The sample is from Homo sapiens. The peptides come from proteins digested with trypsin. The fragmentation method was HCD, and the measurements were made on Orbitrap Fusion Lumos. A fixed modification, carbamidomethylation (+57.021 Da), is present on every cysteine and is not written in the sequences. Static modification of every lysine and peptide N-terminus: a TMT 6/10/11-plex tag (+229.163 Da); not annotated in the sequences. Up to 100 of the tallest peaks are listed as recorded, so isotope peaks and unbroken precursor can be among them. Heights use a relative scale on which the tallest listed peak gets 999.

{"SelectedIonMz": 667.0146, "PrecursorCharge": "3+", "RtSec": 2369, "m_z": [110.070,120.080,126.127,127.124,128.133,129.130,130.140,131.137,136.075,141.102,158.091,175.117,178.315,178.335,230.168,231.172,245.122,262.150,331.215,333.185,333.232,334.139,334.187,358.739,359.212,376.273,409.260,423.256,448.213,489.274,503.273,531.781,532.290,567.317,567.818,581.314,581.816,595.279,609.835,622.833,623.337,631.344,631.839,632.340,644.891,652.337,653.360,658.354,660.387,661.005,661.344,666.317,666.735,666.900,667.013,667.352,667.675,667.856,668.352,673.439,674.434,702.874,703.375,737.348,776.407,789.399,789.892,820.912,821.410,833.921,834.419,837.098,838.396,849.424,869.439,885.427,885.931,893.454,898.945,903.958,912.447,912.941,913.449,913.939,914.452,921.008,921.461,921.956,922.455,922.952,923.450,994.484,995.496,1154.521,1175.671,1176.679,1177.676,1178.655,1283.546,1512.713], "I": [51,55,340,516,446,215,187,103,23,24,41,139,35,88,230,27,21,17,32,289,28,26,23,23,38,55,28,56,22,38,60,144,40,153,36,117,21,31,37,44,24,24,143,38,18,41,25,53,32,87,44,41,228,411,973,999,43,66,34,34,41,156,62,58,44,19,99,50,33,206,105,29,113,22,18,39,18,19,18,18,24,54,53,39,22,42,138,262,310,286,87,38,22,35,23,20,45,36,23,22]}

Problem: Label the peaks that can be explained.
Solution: {"667.35": "p+++ isotope", "667.01": "p+++", "127.12": "reporter", "128.13": "reporter", "126.13": "reporter", "333.19": "y3", "230.17": "tag ion", "129.13": "reporter", "833.92": "b11++", "130.14": "reporter", "702.87": "b9++", "531.78": "b5++", "631.84": "b7++", "175.12": "y1", "581.31": "b6++", "838.40": "y8", "834.42": "b11++ isotope", "131.14": "reporter", "661.01": "p-H2O+++", "703.38": "b9++ isotope", "503.27": "b4++", "737.35": "y7", "423.26": "b3++", "120.08": "imm(F)", "658.35": "b8-H2O++", "820.91": "y13++", "622.83": "b7-H2O++", "776.41": "b10++", "661.34": "p-H2O+++ isotope", "158.09": "y1-NH3", "994.48": "y10", "632.34": "b7++ isotope", "359.21": "b1", "1154.52": "y11", "821.41": "y13++ isotope", "331.22": "a1", "595.28": "y5", "231.17": "tag ion isotope", "334.14": "internal AFD", "623.34": "b7-H2O++ isotope", "358.74": "b2++", "334.19": "y3 isotope", "1283.55": "y12", "448.21": "y4", "995.50": "y10 isotope", "245.12": "y2-NH3", "581.82": "b6++ isotope", "869.44": "b12++", "903.96": "b13-H2O++", "262.15": "y2"}

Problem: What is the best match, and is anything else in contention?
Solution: EKECGVTAAFDASR
Confidence: high